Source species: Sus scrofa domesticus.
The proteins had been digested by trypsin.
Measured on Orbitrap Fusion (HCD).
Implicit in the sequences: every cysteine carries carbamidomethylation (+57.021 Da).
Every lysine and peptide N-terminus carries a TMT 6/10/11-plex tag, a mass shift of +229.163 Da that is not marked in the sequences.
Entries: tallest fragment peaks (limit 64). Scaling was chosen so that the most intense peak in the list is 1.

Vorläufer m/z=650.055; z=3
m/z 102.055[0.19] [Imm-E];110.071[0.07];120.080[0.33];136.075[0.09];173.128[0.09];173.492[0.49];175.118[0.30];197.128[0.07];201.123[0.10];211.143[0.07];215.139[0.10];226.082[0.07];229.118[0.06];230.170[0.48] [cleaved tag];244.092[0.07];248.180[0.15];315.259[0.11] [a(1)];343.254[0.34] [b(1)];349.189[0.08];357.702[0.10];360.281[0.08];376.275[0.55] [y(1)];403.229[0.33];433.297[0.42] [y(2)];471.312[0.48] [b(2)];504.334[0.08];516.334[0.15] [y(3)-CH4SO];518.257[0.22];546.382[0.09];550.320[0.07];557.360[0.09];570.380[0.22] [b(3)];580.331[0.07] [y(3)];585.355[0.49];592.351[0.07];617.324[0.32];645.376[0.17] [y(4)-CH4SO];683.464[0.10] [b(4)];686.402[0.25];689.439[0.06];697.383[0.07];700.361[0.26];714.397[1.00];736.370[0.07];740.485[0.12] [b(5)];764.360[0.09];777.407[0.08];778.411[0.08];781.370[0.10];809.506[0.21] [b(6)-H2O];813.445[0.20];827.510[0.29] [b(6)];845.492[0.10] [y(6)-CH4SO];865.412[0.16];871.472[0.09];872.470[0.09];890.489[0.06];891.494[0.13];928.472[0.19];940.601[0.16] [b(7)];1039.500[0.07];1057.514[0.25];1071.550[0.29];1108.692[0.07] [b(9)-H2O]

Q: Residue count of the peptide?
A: It contains 14 residues.

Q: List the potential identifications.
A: IQVLGSLVSLEM[Oxidation]GK [99%]
Likely interfering peptide: LQNEIEDLM[Oxidation]VDVER (3+), giving y(1) 175.118, y(3) 403.229, y(4) 518.257, b(3) 585.355, y(5) 617.324, b(4) 714.397, y(6) 764.360, b(7) 1071.550